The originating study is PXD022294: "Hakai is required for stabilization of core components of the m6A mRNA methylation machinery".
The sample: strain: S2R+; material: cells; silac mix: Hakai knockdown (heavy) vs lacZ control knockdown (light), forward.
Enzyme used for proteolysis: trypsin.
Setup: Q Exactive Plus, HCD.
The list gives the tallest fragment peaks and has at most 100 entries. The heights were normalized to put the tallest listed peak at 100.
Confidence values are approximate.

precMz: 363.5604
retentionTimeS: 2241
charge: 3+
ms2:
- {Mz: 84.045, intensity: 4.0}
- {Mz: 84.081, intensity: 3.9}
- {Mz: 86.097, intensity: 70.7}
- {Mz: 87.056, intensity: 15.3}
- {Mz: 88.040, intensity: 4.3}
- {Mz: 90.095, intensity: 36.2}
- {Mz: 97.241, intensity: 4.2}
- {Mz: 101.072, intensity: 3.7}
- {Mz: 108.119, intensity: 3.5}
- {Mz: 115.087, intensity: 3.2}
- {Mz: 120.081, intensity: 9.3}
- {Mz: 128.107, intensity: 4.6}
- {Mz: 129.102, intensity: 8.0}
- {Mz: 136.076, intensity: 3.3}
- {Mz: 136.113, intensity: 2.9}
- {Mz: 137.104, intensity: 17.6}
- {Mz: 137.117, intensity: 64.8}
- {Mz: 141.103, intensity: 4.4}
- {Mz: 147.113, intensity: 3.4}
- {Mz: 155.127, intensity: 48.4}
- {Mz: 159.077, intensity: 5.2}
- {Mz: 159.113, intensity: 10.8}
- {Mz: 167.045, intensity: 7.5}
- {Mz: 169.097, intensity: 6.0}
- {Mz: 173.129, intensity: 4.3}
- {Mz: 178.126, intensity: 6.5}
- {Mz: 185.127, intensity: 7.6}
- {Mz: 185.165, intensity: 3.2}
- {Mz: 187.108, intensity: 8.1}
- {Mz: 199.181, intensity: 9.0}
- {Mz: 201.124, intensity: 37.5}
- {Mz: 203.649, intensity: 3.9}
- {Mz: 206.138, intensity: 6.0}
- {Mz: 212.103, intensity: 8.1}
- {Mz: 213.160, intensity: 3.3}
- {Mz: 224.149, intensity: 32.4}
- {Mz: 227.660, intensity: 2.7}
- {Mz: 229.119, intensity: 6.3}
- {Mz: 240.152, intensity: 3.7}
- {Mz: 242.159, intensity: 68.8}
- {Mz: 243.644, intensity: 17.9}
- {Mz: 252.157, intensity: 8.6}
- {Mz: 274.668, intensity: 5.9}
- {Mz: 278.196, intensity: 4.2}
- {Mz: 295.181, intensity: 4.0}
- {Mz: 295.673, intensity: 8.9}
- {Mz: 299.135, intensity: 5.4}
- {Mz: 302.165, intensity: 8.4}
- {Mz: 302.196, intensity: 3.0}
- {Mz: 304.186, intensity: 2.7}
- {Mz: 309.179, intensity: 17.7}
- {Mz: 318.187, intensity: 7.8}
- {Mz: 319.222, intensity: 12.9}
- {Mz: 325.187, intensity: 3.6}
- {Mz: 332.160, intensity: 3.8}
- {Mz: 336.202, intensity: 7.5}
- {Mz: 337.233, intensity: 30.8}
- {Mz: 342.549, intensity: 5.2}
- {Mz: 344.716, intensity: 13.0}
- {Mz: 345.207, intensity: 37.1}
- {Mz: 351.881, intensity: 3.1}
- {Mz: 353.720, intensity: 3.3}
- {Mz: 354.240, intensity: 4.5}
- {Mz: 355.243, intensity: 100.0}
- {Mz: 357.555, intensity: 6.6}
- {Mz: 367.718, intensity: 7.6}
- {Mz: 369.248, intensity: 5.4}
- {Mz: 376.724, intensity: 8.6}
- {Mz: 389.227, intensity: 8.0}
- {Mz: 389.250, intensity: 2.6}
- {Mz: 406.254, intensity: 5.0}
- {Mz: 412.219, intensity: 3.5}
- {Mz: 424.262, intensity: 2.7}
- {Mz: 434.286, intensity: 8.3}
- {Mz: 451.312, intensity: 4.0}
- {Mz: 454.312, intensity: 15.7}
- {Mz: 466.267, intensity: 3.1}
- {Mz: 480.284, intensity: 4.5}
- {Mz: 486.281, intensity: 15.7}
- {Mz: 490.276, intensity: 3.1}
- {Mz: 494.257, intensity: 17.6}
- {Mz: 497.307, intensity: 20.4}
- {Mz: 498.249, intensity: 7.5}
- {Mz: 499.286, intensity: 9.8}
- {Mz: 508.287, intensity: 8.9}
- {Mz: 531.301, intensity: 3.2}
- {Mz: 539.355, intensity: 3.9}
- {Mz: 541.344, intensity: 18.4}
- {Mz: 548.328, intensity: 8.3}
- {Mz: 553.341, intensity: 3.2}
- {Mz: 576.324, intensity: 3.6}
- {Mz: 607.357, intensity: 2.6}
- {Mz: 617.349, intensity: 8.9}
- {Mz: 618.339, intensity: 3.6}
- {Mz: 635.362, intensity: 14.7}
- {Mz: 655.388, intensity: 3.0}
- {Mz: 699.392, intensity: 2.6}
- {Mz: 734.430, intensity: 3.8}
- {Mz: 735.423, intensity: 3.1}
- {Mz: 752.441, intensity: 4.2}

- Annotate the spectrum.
  155.127: y1 +K[+8.0142] | 242.159: y2 +S | 355.243: y3 +L | 178.126: y3^2+ | 454.312: y4 +V | 227.660: y4^2+ | 541.344: y5 +S | 655.388: y6 +N | 752.441: y7 +P | 376.724: y7^2+ | 224.149: b2 +SK[+8.0142] | 337.233: b3 +L | 434.286: b4 +P | 548.328: b5 +N | 274.668: b5^2+ | 635.362: b6 +S | 318.187: b6^2+ | 734.430: b7 +V | 367.718: b7^2+ | 424.262: b8^2+ +L | 137.117: y1-18 | 206.138: b2-18 | 319.222: b3-18 | 531.301: b5-17 | 617.349: b6-18 | 618.339: b6-17 | 309.179: b6-18^2+ | 357.555: prec-18^3+ | 159.113: internal SV-28 | 169.097: internal SV-18 | 173.129: internal LS-28 | 185.165: internal VL-28 | 187.108: internal SV | 201.124: internal LS | 212.103: internal PN | 213.160: internal VL | 299.135: internal PNS | 325.187: internal LPN | 412.219: internal LPNS | 86.097: Imm-L/I | 87.056: Imm-N

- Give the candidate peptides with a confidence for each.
  SK[+8.0142]LPNSVLSK[+8.0142] [almost certain]